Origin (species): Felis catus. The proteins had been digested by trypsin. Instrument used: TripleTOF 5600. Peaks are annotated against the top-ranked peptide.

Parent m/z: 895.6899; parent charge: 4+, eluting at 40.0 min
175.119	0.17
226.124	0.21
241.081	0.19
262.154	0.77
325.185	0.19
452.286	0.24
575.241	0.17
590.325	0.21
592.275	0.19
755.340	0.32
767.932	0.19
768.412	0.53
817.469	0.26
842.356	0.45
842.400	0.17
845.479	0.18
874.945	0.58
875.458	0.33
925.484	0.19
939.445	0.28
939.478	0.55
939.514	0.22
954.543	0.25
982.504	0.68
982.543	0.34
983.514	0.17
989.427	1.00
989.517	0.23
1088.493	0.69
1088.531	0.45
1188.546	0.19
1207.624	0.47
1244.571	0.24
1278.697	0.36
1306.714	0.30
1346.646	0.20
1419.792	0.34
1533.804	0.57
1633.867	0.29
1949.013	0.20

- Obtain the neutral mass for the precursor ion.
  3578.730 Da [(m/z − 1.00728) × 4].

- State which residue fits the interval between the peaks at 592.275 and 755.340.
  The step is 163.065; tyrosine (Y) has residue mass 163.063 and matches it.

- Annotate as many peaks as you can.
  175.119 -> y1 +R, 262.154 -> y2 +S, 592.275 -> y5 +NTD, 755.340 -> y6 +Y, 842.356 -> y7 +S, 989.427 -> y8 +F, 1088.493 -> y9 +V, 1244.571 -> y11 +GV, 452.286 -> b1 +[+304.2054]-F, 982.504 -> b5, 1207.624 -> b7 +PQ, 1306.714 -> b8 +V, 1419.792 -> b9 +I, 1633.867 -> b11 +DV, 874.945 -> b12++ +D, 939.478 -> b13++ +E, 575.241 -> y5-NH3, 1278.697 -> a8, 325.185 -> int. PQV, 983.514 -> b5 iso1

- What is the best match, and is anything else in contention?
  - [+304.2054]-FHQQHPQVIDVDEVEETGVVFSYNTDSR - very high

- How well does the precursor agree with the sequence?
  The mass error is +2.4 ppm, as the calculated m/z is 895.6878.